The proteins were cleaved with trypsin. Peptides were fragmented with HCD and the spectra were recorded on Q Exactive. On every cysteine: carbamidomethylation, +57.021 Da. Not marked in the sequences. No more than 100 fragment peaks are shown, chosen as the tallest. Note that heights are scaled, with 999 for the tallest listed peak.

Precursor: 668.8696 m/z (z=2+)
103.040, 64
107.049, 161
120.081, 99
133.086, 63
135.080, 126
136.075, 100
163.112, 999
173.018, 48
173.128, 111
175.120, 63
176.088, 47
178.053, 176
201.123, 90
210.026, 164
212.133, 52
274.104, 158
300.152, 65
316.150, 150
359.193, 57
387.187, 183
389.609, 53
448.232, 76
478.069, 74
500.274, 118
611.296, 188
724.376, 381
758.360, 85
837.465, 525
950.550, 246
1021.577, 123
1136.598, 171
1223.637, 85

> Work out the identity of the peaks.
- y1, 175.120
- y3, 448.232
- y4, 611.296
- y5, 724.376
- y6, 837.465
- y7, 950.550
- y8, 1021.577
- y9, 1136.598
- y10, 1223.637
- b2, 201.123
- b3, 316.150
- b4, 387.187
- b5, 500.274
- a2, 173.128
- a4, 359.193
- int SDA, 274.104
- int DAL, 300.152
- imm(Y), 136.075

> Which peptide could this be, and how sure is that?
ISDALILYCLR
Estimated probability: 0.99
Competing matches: none

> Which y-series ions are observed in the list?
y1, y3, y4, y5, y6, y7, y8, y9 and y10.

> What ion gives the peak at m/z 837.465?
The annotation at m/z 837.465 is y6, which stands for the last 6 residues (ILYCLR), charge 1+.

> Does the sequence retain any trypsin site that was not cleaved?
Zero missed sites.

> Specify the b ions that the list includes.
b2, b3, b4 and b5.